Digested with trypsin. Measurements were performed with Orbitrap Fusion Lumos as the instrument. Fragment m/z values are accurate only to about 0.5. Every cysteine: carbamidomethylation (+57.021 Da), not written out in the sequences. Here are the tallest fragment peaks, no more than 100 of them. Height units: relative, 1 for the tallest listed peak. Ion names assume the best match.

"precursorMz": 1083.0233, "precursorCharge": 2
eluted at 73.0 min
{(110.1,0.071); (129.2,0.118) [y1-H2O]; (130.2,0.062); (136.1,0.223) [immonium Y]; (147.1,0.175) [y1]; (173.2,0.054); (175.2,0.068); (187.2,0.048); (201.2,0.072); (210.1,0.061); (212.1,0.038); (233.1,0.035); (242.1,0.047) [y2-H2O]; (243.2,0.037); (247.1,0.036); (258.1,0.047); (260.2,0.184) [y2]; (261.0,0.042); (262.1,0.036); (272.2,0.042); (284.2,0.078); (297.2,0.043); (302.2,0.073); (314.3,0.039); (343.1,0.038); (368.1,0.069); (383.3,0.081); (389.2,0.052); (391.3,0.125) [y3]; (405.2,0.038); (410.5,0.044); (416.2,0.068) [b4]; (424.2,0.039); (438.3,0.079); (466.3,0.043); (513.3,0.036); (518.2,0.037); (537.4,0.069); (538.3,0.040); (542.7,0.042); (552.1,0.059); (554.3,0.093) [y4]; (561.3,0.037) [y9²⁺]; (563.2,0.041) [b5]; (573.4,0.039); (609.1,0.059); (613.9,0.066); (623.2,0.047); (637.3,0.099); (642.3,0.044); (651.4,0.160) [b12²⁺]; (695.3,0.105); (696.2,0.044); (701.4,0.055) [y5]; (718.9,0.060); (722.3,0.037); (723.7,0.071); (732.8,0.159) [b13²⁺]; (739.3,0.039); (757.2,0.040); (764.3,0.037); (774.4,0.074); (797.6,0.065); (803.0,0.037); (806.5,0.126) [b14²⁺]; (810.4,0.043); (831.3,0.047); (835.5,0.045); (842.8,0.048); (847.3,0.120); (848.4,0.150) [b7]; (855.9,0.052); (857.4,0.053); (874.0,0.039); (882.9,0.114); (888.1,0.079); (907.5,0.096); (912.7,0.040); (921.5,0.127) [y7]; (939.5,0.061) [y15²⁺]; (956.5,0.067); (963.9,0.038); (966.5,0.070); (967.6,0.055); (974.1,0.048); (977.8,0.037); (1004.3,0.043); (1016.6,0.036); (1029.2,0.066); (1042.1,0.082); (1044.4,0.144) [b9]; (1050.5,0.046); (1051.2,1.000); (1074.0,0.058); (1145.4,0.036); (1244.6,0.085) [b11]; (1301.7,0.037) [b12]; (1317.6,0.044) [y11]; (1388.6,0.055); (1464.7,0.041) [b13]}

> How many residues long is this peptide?
It has 18 residues.

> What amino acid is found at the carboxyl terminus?
That is lysine (K).

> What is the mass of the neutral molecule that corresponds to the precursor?
2164.032 Da, which is the difference m/z − 1.00728 multiplied by 2.

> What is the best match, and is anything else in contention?
TGEQFERPVTVGYM(+15.99)YMLK
Estimated confidence: 99%